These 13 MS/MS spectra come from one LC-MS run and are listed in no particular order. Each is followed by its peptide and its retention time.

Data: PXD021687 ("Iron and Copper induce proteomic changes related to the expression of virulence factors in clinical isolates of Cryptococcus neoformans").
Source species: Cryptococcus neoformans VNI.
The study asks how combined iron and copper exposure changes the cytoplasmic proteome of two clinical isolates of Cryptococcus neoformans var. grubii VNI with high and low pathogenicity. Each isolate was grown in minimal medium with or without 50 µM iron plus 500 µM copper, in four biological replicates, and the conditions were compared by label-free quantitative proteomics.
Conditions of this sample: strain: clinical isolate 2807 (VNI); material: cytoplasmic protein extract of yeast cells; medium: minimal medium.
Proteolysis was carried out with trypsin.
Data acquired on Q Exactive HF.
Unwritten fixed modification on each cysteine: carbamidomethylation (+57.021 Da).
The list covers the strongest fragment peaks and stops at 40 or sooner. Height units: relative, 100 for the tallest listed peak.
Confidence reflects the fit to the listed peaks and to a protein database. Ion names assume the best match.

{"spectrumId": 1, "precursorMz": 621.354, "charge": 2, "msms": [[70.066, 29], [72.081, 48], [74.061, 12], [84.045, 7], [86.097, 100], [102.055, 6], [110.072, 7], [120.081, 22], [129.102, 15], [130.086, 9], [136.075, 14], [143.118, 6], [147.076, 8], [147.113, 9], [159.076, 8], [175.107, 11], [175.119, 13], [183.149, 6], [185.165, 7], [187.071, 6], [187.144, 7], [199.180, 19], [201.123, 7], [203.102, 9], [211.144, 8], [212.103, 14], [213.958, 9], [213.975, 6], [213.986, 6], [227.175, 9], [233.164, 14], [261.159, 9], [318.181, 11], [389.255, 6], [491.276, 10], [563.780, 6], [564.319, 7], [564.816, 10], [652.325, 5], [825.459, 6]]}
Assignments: [(175.119, "y1"), (825.459, "y7"), (491.276, "y9^2+"), (564.816, "y10^2+"), (261.159, "b2"), (318.181, "b3"), (233.164, "a2"), (72.081, "immonium V"), (86.097, "immonium L/I"), (110.072, "immonium H"), (120.081, "immonium F")]
Interpretation: LFGVSHLDVVR
Confidence: 0.99
Competing matches: none
Elution time: 75.5 minutes

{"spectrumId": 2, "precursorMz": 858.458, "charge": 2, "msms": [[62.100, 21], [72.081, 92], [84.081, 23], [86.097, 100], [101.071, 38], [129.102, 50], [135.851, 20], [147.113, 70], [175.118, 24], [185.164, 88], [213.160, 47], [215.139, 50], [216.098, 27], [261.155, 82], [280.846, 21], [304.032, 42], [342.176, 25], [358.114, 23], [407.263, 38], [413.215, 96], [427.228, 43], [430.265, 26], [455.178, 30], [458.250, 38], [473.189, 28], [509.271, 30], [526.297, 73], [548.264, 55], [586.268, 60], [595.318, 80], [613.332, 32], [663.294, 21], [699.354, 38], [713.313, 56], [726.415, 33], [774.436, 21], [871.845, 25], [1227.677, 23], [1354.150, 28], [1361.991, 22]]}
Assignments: [(147.113, "y1"), (261.155, "y2"), (548.264, "y5"), (663.294, "y6"), (473.189, "b4"), (586.268, "b5"), (699.354, "b6"), (613.332, "b11^2+"), (129.102, "y1-H2O"), (455.178, "b4-H2O"), (215.139, "a2"), (84.081, "immonium K-NH3"), (86.097, "immonium L/I")]
Interpretation: EIDDLLIKLDGTENK
Confidence: 0.99
Competing matches: none
Elution time: 94.8 minutes

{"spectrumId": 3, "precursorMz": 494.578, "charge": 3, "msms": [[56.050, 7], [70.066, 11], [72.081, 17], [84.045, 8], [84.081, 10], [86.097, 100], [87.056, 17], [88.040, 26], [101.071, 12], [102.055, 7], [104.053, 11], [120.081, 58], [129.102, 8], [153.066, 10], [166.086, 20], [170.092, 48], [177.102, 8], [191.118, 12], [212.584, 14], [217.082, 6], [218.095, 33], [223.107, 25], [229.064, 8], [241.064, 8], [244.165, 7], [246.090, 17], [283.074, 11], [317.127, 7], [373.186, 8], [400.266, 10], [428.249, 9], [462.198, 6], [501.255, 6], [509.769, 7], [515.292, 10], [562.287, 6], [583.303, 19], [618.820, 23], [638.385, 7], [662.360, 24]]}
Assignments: [(244.165, "y2"), (400.266, "y3"), (515.292, "y4"), (662.360, "y5"), (509.769, "y8^2+"), (583.303, "y9^2+"), (618.820, "y10^2+"), (246.090, "b2"), (317.127, "b3"), (129.102, "y1-H2O"), (501.255, "y8-NH3^2+"), (229.064, "b2-NH3"), (87.056, "a1"), (218.095, "a2"), (462.198, "AFQD internal"), (70.066, "immonium P"), (84.045, "immonium Q-NH3"), (84.081, "immonium K-NH3"), (86.097, "immonium L/I"), (88.040, "immonium D"), (101.071, "immonium Q"), (104.053, "immonium M"), (120.081, "immonium F")]
Interpretation: NMAFQDIFDRPK
Confidence: 0.99
Competing matches: none
Elution time: 82.1 minutes

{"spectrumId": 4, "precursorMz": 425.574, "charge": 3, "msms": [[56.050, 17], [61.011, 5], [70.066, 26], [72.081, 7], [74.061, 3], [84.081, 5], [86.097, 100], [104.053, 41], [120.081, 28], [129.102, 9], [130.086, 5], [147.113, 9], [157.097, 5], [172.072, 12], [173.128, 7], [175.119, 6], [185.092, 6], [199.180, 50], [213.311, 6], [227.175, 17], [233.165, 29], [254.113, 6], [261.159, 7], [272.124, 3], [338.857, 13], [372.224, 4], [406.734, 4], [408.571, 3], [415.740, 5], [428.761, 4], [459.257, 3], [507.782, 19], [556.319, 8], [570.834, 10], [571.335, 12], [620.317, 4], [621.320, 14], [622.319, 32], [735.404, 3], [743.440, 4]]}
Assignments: [(175.119, "y1"), (743.440, "y6"), (372.224, "y6^2+"), (415.740, "y7^2+"), (459.257, "y8^2+"), (507.782, "y9^2+"), (338.857, "y9^3+"), (261.159, "b2"), (406.734, "y7-H2O^2+"), (233.165, "a2"), (157.097, "PS-CO internal"), (185.092, "PS internal"), (254.113, "PSS-H2O internal"), (272.124, "PSS internal"), (70.066, "immonium P"), (74.061, "immonium T"), (84.081, "immonium K-NH3"), (86.097, "immonium L/I"), (120.081, "immonium F")]
Interpretation: LFPSSPETLKR
Confidence: 0.99
Competing matches: none
Elution time: 49.3 minutes

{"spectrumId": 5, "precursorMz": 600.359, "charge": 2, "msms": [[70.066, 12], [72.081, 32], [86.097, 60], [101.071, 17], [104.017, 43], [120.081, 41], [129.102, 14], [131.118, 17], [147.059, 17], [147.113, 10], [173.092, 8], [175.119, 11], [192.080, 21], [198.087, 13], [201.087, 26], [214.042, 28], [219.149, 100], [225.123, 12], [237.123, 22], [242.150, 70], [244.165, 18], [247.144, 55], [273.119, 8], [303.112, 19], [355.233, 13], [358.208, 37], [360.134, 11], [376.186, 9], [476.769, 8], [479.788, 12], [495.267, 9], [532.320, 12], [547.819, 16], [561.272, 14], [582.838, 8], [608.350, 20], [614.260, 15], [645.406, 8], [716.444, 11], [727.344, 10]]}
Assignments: [(175.119, "y1"), (532.320, "y4"), (645.406, "y5"), (716.444, "y6"), (479.788, "y8^2+"), (242.150, "b2"), (355.233, "b3"), (225.123, "b2-NH3"), (358.208, "TQK internal"), (86.097, "immonium L/I"), (101.071, "immonium Q")]
Interpretation: LQLEAITQKR
Confidence: 0.99
Competing matches: none
Elution time: 45.7 minutes

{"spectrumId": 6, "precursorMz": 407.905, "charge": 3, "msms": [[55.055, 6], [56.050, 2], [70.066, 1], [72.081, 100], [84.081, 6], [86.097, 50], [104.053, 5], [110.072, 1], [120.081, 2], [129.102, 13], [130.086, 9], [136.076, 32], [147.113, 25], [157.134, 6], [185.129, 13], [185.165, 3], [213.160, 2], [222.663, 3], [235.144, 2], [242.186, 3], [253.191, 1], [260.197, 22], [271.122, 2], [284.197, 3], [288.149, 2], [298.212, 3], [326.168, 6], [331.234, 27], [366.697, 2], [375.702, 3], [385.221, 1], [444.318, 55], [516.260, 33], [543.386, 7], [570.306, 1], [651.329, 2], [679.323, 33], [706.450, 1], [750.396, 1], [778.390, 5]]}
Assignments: [(147.113, "y1"), (260.197, "y2"), (331.234, "y3"), (444.318, "y4"), (222.663, "y4^2+"), (543.386, "y5"), (706.450, "y6"), (288.149, "b2"), (516.260, "b4"), (679.323, "b5"), (778.390, "b6"), (129.102, "y1-H2O"), (130.086, "y1-NH3"), (242.186, "y2-H2O"), (271.122, "b2-NH3"), (651.329, "a5"), (750.396, "a6"), (157.134, "LA-CO internal"), (185.129, "LA internal"), (185.165, "VL-CO internal"), (213.160, "VL internal"), (284.197, "VLA internal"), (298.212, "LAL internal"), (385.221, "RLD internal"), (72.081, "immonium V"), (84.081, "immonium K-NH3"), (86.097, "immonium L/I"), (104.053, "immonium M"), (136.076, "immonium Y")]
Interpretation: MRLDYVLALK
Confidence: 0.99
Competing matches: none
Elution time: 86.4 minutes

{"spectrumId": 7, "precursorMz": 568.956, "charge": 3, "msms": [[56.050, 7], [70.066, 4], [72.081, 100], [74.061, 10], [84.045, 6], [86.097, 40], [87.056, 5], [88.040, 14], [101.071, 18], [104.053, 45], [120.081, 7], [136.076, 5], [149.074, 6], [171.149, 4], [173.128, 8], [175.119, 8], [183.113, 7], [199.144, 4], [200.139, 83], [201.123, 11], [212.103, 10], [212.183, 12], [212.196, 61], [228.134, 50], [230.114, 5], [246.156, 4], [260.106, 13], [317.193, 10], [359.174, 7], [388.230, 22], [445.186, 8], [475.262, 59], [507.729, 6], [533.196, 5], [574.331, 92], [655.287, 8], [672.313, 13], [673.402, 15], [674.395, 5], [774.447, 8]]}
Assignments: [(175.119, "y1"), (246.156, "y2"), (317.193, "y3"), (388.230, "y4"), (475.262, "y5"), (574.331, "y6"), (673.402, "y7"), (774.447, "y8"), (228.134, "b2"), (359.174, "b3"), (672.313, "b6"), (655.287, "b6-NH3"), (87.056, "a1"), (200.139, "a2"), (171.149, "VV-CO internal"), (173.128, "TV-CO internal"), (183.113, "TV-H2O internal"), (199.144, "VV internal"), (201.123, "TV internal"), (212.103, "QT-H2O internal"), (230.114, "QT internal"), (260.106, "MQ internal"), (445.186, "MQNA internal"), (72.081, "immonium V"), (74.061, "immonium T"), (84.045, "immonium Q-NH3"), (86.097, "immonium L/I"), (101.071, "immonium Q"), (104.053, "immonium M")]
Interpretation: NIMQNAMQTVVSAAAR
Confidence: 0.99
Competing matches: none
Elution time: 108.3 minutes

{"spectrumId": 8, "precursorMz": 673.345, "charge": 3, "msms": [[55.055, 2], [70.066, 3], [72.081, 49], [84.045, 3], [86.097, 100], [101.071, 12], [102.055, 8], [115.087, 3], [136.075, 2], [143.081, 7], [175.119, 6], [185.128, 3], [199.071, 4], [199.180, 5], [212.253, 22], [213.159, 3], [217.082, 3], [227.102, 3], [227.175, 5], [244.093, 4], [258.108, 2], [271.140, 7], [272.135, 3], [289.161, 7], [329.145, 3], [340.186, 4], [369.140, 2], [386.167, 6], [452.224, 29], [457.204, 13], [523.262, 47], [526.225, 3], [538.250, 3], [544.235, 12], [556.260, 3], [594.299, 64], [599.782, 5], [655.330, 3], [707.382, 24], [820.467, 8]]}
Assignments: [(175.119, "y1"), (289.161, "y2"), (452.224, "y3"), (523.262, "y4"), (594.299, "y5"), (707.382, "y6"), (820.467, "y7"), (143.081, "b2"), (271.140, "b3"), (386.167, "b4"), (457.204, "b5"), (544.235, "b6"), (272.135, "y2-NH3"), (369.140, "b4-NH3"), (526.225, "b6-H2O"), (115.087, "a2"), (185.128, "LA internal"), (199.071, "SE-H2O internal"), (199.180, "LL-CO internal"), (213.159, "VL internal"), (217.082, "SE internal"), (227.102, "PE internal"), (227.175, "LL internal"), (244.093, "QD internal"), (340.186, "PEL internal"), (556.260, "PELSE internal"), (655.330, "PELSEV internal"), (70.066, "immonium P"), (72.081, "immonium V"), (84.045, "immonium E-H2O"), (86.097, "immonium L/I"), (101.071, "immonium Q"), (102.055, "immonium E"), (136.075, "immonium Y")]
Interpretation: AAQDASPELSEVLLAAYNR
Confidence: 0.99
Competing matches: none
Elution time: 115.4 minutes

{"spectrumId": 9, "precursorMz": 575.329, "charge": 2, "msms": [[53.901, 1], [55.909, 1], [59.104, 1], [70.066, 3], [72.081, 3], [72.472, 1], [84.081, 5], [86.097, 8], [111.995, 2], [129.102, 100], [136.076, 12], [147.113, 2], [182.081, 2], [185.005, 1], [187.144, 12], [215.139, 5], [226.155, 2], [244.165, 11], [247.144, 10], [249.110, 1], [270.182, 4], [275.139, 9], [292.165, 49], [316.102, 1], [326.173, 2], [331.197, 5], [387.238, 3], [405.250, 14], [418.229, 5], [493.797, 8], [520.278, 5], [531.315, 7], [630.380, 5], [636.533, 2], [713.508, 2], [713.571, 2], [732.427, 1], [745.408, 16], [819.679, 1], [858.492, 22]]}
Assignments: [(147.113, "y1"), (244.165, "y2"), (331.197, "y3"), (418.229, "y4"), (531.315, "y5"), (630.380, "y6"), (745.408, "y7"), (858.492, "y8"), (493.797, "y9^2+"), (292.165, "b2"), (405.250, "b3"), (520.278, "b4"), (732.427, "b6"), (129.102, "y1-H2O"), (226.155, "y2-H2O"), (275.139, "b2-NH3"), (387.238, "b3-H2O"), (70.066, "immonium P"), (72.081, "immonium V"), (84.081, "immonium K-NH3"), (86.097, "immonium L/I"), (136.076, "immonium Y")]
Interpretation: YKIDVLSSPK
Confidence: 0.99
Competing matches: none
Elution time: 52.5 minutes

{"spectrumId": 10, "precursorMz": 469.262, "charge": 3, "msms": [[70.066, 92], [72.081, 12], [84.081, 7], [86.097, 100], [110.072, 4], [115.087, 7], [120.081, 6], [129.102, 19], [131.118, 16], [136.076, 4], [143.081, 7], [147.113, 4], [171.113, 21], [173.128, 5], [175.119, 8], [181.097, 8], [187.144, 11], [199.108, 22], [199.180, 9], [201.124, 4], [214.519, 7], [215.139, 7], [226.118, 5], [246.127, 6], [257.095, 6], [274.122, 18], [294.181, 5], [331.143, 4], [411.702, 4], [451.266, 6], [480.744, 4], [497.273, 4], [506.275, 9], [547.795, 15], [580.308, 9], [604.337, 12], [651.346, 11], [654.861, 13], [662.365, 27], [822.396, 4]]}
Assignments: [(175.119, "y1"), (451.266, "y3"), (580.308, "y4"), (651.346, "y5"), (497.273, "y8^2+"), (547.795, "y9^2+"), (604.337, "y10^2+"), (654.861, "y11^2+"), (199.108, "b2"), (181.097, "b2-H2O"), (294.181, "b3-H2O"), (171.113, "a2"), (173.128, "TV-CO internal"), (187.144, "TI-CO internal"), (201.124, "TV internal"), (215.139, "TI internal"), (70.066, "immonium P"), (72.081, "immonium V"), (84.081, "immonium K-NH3"), (86.097, "immonium L/I"), (136.076, "immonium Y")]
Interpretation: PTITVDKAELYR
Confidence: 0.99
Competing matches: none
Elution time: 56.0 minutes

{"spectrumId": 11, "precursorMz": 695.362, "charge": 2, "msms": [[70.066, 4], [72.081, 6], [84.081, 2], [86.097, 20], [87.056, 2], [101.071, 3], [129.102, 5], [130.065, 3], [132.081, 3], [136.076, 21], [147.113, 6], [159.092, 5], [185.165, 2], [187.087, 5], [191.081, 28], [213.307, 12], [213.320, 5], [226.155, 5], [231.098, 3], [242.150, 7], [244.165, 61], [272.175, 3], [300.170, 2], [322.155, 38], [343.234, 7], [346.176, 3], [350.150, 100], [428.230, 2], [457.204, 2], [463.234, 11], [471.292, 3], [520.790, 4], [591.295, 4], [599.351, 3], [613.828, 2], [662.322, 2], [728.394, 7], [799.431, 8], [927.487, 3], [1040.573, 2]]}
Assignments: [(147.113, "y1"), (244.165, "y2"), (343.234, "y3"), (471.292, "y4"), (599.351, "y5"), (728.394, "y6"), (799.431, "y7"), (927.487, "y8"), (1040.573, "y9"), (520.790, "y9^2+"), (613.828, "y10^2+"), (350.150, "b2"), (463.234, "b3"), (591.295, "b4"), (129.102, "y1-H2O"), (226.155, "y2-H2O"), (322.155, "a2"), (242.150, "IQ internal"), (272.175, "WI-CO internal"), (300.170, "WI internal"), (428.230, "WIQ internal"), (457.204, "QAEQ internal"), (70.066, "immonium P"), (72.081, "immonium V"), (84.081, "immonium K-NH3"), (86.097, "immonium L/I"), (101.071, "immonium Q"), (136.076, "immonium Y"), (159.092, "immonium W")]
Interpretation: YWIQAEQQVPK
Confidence: 0.99
Competing matches: none
Elution time: 67.2 minutes

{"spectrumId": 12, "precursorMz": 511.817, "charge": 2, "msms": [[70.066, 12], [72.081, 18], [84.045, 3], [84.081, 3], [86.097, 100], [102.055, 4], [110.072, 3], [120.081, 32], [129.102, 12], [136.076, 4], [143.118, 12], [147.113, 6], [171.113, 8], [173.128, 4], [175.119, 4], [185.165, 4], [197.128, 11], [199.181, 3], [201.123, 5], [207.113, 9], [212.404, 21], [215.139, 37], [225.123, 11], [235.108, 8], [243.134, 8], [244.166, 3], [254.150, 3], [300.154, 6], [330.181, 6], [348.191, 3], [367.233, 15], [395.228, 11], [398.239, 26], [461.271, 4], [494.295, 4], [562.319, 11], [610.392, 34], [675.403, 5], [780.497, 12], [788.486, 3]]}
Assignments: [(147.113, "y1"), (244.166, "y2"), (398.239, "y4"), (610.392, "y6"), (780.497, "y8"), (243.134, "b2"), (300.154, "b3"), (129.102, "y1-H2O"), (225.123, "b2-H2O"), (395.228, "b4-H2O"), (494.295, "b5-H2O"), (102.055, "a1"), (215.139, "a2"), (143.118, "LG-CO internal"), (171.113, "LG internal"), (367.233, "VLPG internal"), (70.066, "immonium P"), (72.081, "immonium V"), (84.045, "immonium E-H2O"), (84.081, "immonium K-NH3"), (86.097, "immonium L/I")]
Interpretation: ELGLVLPGPK
Confidence: 0.99
Competing matches: none
Likely interfering peptide: FSLLTSLNK, 2+, precursor 511.80. Ions: b2 235.108, b3 348.191, y4 461.271, b5 562.319, y6 675.403, y7 788.486
Elution time: 84.5 minutes

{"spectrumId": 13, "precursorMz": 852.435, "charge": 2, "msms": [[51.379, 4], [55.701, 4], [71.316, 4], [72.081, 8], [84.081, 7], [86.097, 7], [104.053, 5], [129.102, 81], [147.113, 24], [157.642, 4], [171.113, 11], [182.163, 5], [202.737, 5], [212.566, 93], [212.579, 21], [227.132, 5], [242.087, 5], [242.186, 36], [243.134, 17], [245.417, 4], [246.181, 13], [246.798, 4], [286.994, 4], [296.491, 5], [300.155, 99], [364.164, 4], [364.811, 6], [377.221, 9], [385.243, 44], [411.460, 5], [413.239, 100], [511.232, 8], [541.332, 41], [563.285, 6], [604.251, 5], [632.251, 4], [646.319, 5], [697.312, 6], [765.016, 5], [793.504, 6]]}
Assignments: [(147.113, "y1"), (246.181, "y2"), (377.221, "y3"), (563.285, "y5"), (646.319, "y11^2+"), (171.113, "b2"), (300.155, "b3"), (413.239, "b4"), (541.332, "b5"), (129.102, "y1-H2O"), (385.243, "a4"), (242.186, "LK internal"), (243.134, "EL internal"), (72.081, "immonium V"), (84.081, "immonium K-NH3"), (86.097, "immonium L/I"), (104.053, "immonium M")]
Interpretation: LGELKPYPNEGEMVK
Confidence: 0.99
Competing matches: none
Elution time: 58.3 minutes